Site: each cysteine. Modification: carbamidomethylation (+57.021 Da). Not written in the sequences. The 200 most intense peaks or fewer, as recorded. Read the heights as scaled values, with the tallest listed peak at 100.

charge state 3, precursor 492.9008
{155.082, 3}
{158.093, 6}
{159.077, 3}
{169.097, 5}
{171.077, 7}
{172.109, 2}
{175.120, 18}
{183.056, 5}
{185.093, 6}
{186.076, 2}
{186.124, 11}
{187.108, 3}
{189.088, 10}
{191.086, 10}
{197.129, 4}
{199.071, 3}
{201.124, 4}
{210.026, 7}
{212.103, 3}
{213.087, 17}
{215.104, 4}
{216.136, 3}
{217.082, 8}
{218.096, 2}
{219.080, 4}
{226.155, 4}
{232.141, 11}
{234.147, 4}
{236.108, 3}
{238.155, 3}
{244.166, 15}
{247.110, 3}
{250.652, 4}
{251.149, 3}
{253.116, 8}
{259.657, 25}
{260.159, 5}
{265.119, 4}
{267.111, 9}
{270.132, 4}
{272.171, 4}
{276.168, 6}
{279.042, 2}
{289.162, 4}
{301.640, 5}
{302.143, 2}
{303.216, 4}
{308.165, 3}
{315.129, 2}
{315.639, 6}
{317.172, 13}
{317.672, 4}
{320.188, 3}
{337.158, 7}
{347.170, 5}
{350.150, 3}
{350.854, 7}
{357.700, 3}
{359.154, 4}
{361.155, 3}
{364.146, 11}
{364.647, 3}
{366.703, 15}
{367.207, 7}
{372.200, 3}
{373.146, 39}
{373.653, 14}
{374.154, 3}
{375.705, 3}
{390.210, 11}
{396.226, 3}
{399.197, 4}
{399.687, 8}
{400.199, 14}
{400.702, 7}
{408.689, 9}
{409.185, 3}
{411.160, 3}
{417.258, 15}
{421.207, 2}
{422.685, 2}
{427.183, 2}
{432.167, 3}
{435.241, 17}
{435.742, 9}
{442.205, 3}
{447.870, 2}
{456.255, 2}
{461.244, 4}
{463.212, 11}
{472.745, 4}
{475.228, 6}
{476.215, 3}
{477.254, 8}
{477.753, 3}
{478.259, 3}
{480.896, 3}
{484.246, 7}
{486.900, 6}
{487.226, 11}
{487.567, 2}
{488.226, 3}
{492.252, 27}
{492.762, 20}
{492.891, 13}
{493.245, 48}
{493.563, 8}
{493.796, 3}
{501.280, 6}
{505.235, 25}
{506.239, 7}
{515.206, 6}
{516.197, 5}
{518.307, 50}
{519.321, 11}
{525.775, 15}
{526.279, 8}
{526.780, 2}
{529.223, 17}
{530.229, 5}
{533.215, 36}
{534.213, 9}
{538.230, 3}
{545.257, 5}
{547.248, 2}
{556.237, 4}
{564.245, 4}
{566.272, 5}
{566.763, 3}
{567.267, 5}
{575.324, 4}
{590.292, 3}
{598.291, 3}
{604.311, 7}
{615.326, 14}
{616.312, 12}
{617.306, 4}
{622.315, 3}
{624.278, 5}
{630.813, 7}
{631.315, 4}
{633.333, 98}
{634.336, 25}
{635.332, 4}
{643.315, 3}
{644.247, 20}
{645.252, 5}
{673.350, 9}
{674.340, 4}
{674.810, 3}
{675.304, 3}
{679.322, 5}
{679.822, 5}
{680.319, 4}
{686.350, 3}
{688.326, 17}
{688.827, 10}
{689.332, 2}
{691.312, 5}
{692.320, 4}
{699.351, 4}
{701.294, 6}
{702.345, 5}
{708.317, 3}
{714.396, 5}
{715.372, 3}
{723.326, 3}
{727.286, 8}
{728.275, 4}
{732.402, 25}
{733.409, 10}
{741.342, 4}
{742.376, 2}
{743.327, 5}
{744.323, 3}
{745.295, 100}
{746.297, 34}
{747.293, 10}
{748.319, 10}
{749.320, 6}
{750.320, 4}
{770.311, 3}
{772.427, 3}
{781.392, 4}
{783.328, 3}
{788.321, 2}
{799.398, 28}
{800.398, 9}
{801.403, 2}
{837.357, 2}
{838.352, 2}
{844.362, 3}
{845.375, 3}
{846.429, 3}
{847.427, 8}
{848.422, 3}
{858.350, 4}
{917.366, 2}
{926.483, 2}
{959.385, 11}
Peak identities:
PD-28 internal 185.09
DV-28 internal 187.11
a2 189.09
b2-18 199.07
PD internal 213.09
DV internal 215.10
b2 217.08
y4-18^2 250.65
y4^2 259.66
y4^2 13C 260.16
b4^2 267.11
y2 303.22
y5-18^2 308.17
b5^2 315.64
y5^2 317.17
y5^2 13C 317.67
y6-18^2 357.70
b6-18^2 364.15
b6-18^2 13C 364.65
y6^2 366.70
y6^2 13C 367.21
TNR internal 372.20
b6^2 373.15
y3 417.26
b7^2 422.69
PDVD internal 427.18
DRC internal 432.17
y8^2 472.75
precursor-18^3 486.90
precursor-17^3 487.23
y4-17 501.28
b4-18 515.21
y4 518.31
DRCP internal 529.22
DRCP internal 13C 530.23
b4 533.22
b4 13C 534.21
y5-18 615.33
y5-17 616.31
y10^2 630.81
y10^2 13C 631.32
y5 633.33
y5 13C 634.34
y11-18^2 679.32
y11-18^2 13C 679.82
y11-18^2 13C2 680.32
y11^2 688.33
y11^2 13C 688.83
y11^2 13C2 689.33
y6-18 714.40
y6-17 715.37
b6-18 727.29
b6-17 728.28
y6 732.40
y6 13C 733.41
b6 745.30
b6 13C 746.30
b7 844.36
y7 847.43
b8 959.39
Candidate: TDRCPDVDTNRK (prob. 0.99)
Modifications: only the fixed ones; Molecular formula: C57H97N21O23S; Calculated mass: 1475.6787 Da; Bonds covered: 9 of 11; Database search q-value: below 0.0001; Protein match: Transferrin-like domain-containing protein (A0A8R2AJ17); Location: 149-160; Species: Bombyx mori

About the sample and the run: Sample species: Bombyx mori. Recorded for this sample: material: whole animal; time: pupa, day 3 post-pupation; stage: pupa. The sample was digested using trypsin. Tandem mass spectra were obtained on Orbitrap Exploris 480 by means of HCD fragmentation.